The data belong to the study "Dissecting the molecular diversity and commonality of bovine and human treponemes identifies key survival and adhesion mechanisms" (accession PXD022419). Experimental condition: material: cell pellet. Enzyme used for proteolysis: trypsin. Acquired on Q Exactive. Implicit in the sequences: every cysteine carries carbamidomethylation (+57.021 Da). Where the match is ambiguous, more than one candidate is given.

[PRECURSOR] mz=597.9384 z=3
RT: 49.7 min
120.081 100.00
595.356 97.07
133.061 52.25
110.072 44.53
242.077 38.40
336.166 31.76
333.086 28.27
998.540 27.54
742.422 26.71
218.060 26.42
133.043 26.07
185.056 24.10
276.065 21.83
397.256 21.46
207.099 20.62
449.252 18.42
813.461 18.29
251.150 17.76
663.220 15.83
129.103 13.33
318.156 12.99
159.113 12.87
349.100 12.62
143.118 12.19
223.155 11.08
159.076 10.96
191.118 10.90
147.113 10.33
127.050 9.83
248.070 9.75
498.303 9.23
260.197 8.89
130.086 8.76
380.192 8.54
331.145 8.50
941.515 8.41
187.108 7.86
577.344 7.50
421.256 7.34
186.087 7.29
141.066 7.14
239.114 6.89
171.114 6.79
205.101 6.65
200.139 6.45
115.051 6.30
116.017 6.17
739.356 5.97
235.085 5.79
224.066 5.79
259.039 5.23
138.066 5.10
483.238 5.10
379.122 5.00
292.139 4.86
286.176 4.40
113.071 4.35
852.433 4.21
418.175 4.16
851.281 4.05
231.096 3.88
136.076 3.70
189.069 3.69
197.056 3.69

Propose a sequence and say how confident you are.
DCGICGMGGAAFPTHIK
How sure: 0.99

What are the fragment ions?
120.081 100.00 immonium F
595.356 97.07 y5
133.061 52.25 unassigned
110.072 44.53 immonium H
242.077 38.40 unassigned
336.166 31.76 internal PTH
333.086 28.27 b3
998.540 27.54 y10
742.422 26.71 y6
218.060 26.42 internal CG
133.043 26.07 immonium C(cam)
185.056 24.10 unassigned
276.065 21.83 b2
397.256 21.46 y3
207.099 20.62 unassigned
449.252 18.42 internal PTHI
813.461 18.29 y7
251.150 17.76 internal HI
663.220 15.83 b6
129.103 13.33 y1-H2O
318.156 12.99 internal PTH-H2O
159.113 12.87 unassigned
349.100 12.62 internal CGM
143.118 12.19 internal GI-CO
223.155 11.08 internal HI-CO
159.076 10.96 unassigned
191.118 10.90 unassigned
147.113 10.33 y1
127.050 9.83 unassigned
248.070 9.75 a2
498.303 9.23 y4
260.197 8.89 y2
130.086 8.76 y1-NH3
380.192 8.54 unassigned
331.145 8.50 internal CGI
941.515 8.41 y9
187.108 7.86 unassigned
577.344 7.50 y5-H2O
421.256 7.34 unassigned
186.087 7.29 internal GGA
141.066 7.14 unassigned
239.114 6.89 internal TH
171.114 6.79 internal GI
205.101 6.65 unassigned
200.139 6.45 unassigned
115.051 6.30 internal GG
116.017 6.17 unassigned
739.356 5.97 unassigned
235.085 5.79 unassigned
224.066 5.79 unassigned
259.039 5.23 unassigned
138.066 5.10 unassigned
483.238 5.10 internal FPTH
379.122 5.00 unassigned
292.139 4.86 unassigned
286.176 4.40 unassigned
113.071 4.35 unassigned
852.433 4.21 unassigned
418.175 4.16 unassigned
851.281 4.05 b8
231.096 3.88 unassigned
136.076 3.70 unassigned
189.069 3.69 internal GM
197.056 3.69 unassigned

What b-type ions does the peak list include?
b2, b3, b6 and b8.